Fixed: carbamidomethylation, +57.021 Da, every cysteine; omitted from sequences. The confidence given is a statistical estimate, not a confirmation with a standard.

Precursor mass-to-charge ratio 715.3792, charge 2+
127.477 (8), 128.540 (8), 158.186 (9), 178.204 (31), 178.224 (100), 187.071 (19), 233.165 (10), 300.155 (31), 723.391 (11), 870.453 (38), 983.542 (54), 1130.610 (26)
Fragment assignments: 723.391 y5, 870.453 y6, 983.542 y7, 1130.610 y8, 187.071 b2, 300.155 b3
Top hit: GELFLFWNLYK (99%)
Modified residues: none
Precursor mass error: -0.2 ppm
Protein's organism: Homo sapiens

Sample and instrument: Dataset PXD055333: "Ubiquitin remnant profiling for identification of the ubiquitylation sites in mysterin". The sample derives from Homo sapiens. The sample: strain: HEK293T; material: cells; extract: K-ε-GG ubiquitin remnant peptide enrichment. The proteins underwent trypsin digestion. Mass spectrometer Orbitrap Fusion Lumos, fragmentation HCD.